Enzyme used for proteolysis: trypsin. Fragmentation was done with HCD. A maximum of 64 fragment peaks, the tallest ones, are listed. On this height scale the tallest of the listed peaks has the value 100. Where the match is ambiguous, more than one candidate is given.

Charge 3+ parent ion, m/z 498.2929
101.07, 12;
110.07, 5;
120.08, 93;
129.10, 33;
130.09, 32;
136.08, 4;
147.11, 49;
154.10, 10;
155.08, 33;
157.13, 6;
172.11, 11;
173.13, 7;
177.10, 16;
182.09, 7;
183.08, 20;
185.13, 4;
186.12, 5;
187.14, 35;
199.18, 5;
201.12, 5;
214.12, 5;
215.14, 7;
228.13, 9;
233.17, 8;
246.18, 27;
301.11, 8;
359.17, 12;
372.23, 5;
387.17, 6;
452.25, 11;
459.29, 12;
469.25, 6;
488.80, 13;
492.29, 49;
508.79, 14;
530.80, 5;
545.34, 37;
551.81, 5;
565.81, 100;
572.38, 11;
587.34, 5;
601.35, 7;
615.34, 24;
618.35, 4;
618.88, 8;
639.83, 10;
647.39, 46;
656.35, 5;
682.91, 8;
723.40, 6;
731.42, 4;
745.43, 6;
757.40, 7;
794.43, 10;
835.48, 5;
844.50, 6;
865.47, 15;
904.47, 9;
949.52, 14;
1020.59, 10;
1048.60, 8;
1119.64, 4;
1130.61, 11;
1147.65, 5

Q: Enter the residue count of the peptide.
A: Peptide length = 13 residues.

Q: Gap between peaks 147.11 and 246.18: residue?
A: A difference of 99.07 is observed; it matches valine (V), residue mass 99.07.

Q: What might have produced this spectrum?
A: QAGFIRTFINVVK
Est. probability: 99%

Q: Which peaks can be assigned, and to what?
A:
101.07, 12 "a1";
110.07, 5 "?";
120.08, 93 "immonium F";
129.10, 33 "y1-H2O";
130.09, 32 "y1-NH3";
136.08, 4 "?";
147.11, 49 "y1";
154.10, 10 "?";
155.08, 33 "?";
157.13, 6 "?";
172.11, 11 "a2";
173.13, 7 "y3²⁺";
177.10, 16 "?";
182.09, 7 "b2-H2O";
183.08, 20 "b2-NH3";
185.13, 4 "?";
186.12, 5 "int(NV-CO)";
187.14, 35 "?";
199.18, 5 "?";
201.12, 5 "?";
214.12, 5 "int(NV)";
215.14, 7 "?";
228.13, 9 "int(IN)";
233.17, 8 "?";
246.18, 27 "y2";
301.11, 8 "?";
359.17, 12 "?";
372.23, 5 "?";
387.17, 6 "b4-NH3";
452.25, 11 "b8-H2O²⁺";
459.29, 12 "y4";
469.25, 6 "?";
488.80, 13 "y8²⁺";
492.29, 49 "parent-H2O³⁺";
508.79, 14 "b9-H2O²⁺";
530.80, 5 "?";
545.34, 37 "y9²⁺";
551.81, 5 "?";
565.81, 100 "b10-H2O²⁺";
572.38, 11 "y5";
587.34, 5 "?";
601.35, 7 "?";
615.34, 24 "b11-H2O²⁺";
618.35, 4 "?";
618.88, 8 "y10²⁺";
639.83, 10 "?";
647.39, 46 "y11²⁺";
656.35, 5 "b6-NH3";
682.91, 8 "y12²⁺";
723.40, 6 "?";
731.42, 4 "?";
745.43, 6 "?";
757.40, 7 "b7-NH3";
794.43, 10 "?";
835.48, 5 "?";
844.50, 6 "?";
865.47, 15 "?";
904.47, 9 "b8-NH3";
949.52, 14 "?";
1020.59, 10 "?";
1048.60, 8 "?";
1119.64, 4 "?";
1130.61, 11 "b10-H2O";
1147.65, 5 "?"

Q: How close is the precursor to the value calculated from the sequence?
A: The deviation from the calculated m/z of 498.2927 is +0.5 ppm.